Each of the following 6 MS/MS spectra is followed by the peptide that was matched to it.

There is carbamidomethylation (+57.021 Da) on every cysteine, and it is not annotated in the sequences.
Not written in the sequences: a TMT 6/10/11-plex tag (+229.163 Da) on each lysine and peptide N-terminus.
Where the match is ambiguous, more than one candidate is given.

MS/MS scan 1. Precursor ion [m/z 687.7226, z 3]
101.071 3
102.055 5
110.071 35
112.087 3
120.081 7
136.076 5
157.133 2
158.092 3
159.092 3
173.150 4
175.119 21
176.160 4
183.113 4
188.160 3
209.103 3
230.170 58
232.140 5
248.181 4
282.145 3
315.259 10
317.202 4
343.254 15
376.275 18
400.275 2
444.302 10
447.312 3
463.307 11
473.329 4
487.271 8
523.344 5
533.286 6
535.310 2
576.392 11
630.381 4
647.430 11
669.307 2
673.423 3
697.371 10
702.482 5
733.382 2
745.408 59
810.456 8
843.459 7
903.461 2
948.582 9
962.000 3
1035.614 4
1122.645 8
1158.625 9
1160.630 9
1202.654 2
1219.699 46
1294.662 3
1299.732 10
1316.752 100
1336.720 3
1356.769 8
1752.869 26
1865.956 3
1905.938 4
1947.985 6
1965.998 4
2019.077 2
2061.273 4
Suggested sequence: ITWDPPSSPVKGYR
Estimated probability: 99%
Molecular formula: C90[13C]8H151N21[15N]2O25
Theoretical neutral mass: 2060.1461 Da
Cleavages seen: 9 of 13
From protein: Collagen alpha-1(XIV) chain (COL14A1, Q05707)
Annotation:
mz,ion
1316.75,y10
745.41,b4
230.17,tag ion
1219.70,y9
175.12,y1
343.25,b1
315.26,a1
444.30,b2
1299.73,y10-NH3
948.58,y6
1122.65,y8
136.08,imm. Y
630.38,b3
1035.61,y7
159.09,imm. W
158.09,y1-NH3
282.15,PPS internal
112.09,imm. R-NH3

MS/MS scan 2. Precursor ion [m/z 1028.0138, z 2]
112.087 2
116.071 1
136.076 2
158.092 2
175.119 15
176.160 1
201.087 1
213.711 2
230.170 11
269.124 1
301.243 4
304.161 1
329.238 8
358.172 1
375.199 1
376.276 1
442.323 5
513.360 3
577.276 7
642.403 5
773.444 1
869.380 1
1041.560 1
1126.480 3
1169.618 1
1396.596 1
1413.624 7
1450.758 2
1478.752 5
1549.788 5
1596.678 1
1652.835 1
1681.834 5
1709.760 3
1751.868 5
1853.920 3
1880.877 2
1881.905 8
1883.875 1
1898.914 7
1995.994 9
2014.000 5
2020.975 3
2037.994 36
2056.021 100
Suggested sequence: VLAEMREQYEAMAER
Estimated probability: 99%
Molecular formula: C84[13C]4H144N23[15N]O28S2
Theoretical neutral mass: 2054.0128 Da
Cleavages seen: 12 of 14
From protein: Keratin, type I cytoskeletal 13 (KRT13, P13646)
Annotation:
mz,ion
175.12,y1
230.17,tag ion
329.24,b1
1413.62,y11
577.28,y5
1478.75,b10
1549.79,b11
442.32,b2
1751.87,b13
642.40,b4
301.24,a1
513.36,b3
1126.48,y9
1709.76,y14-NH3
1450.76,a10
158.09,y1-NH3
112.09,imm. R-NH3
136.08,imm. Y
1041.56,b7-NH3
869.38,y7
1596.68,y13-NH3
358.17,y3-NH3
773.44,b5
304.16,y2
1396.60,y11-NH3
1169.62,b8-NH3
375.20,y3

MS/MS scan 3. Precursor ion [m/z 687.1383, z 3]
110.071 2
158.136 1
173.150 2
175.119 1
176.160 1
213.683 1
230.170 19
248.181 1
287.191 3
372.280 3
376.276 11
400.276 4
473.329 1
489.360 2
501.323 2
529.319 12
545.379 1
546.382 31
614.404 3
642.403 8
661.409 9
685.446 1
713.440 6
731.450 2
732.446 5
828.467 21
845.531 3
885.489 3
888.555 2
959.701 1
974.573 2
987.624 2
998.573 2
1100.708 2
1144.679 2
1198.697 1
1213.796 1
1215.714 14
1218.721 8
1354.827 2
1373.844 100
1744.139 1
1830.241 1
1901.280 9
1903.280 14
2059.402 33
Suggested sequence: TKEAVLLLKK
Estimated probability: 90%
Molecular formula: C85[13C]16H179N17[15N]4O22
Theoretical neutral mass: 2058.3952 Da
Cleavages seen: 5 of 9
From protein: Large ribosomal subunit protein uL4 (RPL4, P36578)
Annotation:
mz,ion
2059.40,precursor
230.17,tag ion
376.28,y1
1100.71,b6
987.62,b5
888.56,b4
1213.80,b7
959.70,y4

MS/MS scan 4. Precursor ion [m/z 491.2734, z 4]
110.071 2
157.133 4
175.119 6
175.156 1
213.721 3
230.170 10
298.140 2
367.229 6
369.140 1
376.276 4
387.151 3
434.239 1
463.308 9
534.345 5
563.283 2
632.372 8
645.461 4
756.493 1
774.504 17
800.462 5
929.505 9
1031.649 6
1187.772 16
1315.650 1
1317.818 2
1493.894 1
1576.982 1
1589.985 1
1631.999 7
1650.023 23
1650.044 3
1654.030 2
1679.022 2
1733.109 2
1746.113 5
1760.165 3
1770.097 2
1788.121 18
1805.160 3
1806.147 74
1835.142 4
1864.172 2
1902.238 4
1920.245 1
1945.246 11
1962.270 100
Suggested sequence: HPPAPAEPSSDLASK
Estimated probability: 90%
Molecular formula: C81[13C]8H142N20[15N]2O27
Theoretical neutral mass: 1961.0624 Da
Cleavages seen: 8 of 14
From protein: Ribosome-binding protein 1 (RRBP1, Q9P2E9)
Annotation:
mz,ion
230.17,tag ion
929.51,b7
463.31,y2
632.37,b4
367.23,b1
534.35,y3
800.46,b6
376.28,y1
110.07,imm. H
1315.65,b11

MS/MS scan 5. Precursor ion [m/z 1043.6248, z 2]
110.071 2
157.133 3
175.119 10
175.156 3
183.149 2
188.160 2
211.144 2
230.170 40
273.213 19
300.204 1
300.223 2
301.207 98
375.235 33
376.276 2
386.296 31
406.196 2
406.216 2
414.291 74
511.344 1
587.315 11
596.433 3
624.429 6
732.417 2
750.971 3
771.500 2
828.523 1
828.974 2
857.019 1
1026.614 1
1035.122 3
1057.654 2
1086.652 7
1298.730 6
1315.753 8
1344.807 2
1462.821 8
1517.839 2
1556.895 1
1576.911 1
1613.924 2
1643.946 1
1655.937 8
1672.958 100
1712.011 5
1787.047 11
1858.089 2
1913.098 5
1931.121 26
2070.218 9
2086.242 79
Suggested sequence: AIPLFGNSLKPDSLR
Estimated probability: 99%
Molecular formula: C90[13C]8H162N22[15N]2O25
Theoretical neutral mass: 2085.2352 Da
Cleavages seen: 10 of 14
From protein: Aldo-keto reductase family 7 member A3 (AKR7A3, O95154)
Annotation:
mz,ion
1672.96,y13
301.21,b1
2086.24,precursor
414.29,b2
230.17,tag ion
375.24,y3
386.30,a2
273.21,a1
587.32,y5
175.12,y1
1315.75,y10
1462.82,y11
1655.94,y13-NH3
624.43,b4
1298.73,y10-NH3
1712.01,b12
596.43,a4
771.50,b5
183.15,IP-CO internal
1057.65,y7
211.14,IP internal
511.34,b3
828.52,b6

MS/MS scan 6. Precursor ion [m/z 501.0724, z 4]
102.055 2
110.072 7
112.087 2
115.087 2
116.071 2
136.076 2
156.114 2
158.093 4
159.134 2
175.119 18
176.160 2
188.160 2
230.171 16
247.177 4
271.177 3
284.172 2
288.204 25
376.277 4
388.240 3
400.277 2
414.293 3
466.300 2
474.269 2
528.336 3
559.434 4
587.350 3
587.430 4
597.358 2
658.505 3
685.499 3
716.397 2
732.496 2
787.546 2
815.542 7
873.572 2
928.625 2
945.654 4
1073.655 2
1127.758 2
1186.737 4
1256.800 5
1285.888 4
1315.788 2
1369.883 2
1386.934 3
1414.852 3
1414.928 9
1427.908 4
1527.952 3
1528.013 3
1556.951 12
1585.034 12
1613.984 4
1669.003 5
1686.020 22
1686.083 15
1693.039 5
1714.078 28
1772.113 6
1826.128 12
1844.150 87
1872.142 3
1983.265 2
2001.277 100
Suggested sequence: KVEIKELGELR
Estimated probability: 99%
Molecular formula: C82[13C]12H164N19[15N]3O24
Theoretical neutral mass: 2000.2602 Da
Cleavages seen: 10 of 10
From protein: Tumor-associated calcium signal transducer 2 (TACSTD2, P09758)
Annotation:
mz,ion
2001.28,precursor
1714.08,b9
288.20,y2
175.12,y1
230.17,tag ion
1686.08,a9
1585.03,b8
1414.93,b6
815.54,b3
559.43,a1
587.43,b1
158.09,y1-NH3
1285.89,b5
1186.74,y8
1528.01,b7
1414.85,y10
1386.93,a6
587.35,y5
658.51,a2
271.18,y2-NH3
1315.79,y9
112.09,imm. R-NH3
474.27,y4
787.55,a3
102.06,imm. E
1073.66,y7
716.40,y6
928.63,b4

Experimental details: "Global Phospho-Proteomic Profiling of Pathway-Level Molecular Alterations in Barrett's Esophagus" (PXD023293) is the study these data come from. The sample derives from Homo sapiens. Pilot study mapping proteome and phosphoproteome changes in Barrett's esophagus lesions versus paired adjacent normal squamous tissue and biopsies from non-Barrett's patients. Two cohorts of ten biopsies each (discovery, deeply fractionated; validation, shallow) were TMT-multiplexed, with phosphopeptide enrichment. Peptides were produced with trypsin as the protease. Recorded on Q Exactive HF-X. The peak lists were processed by MaxQuant, which moves fragments of known charge to their 1+ m/z.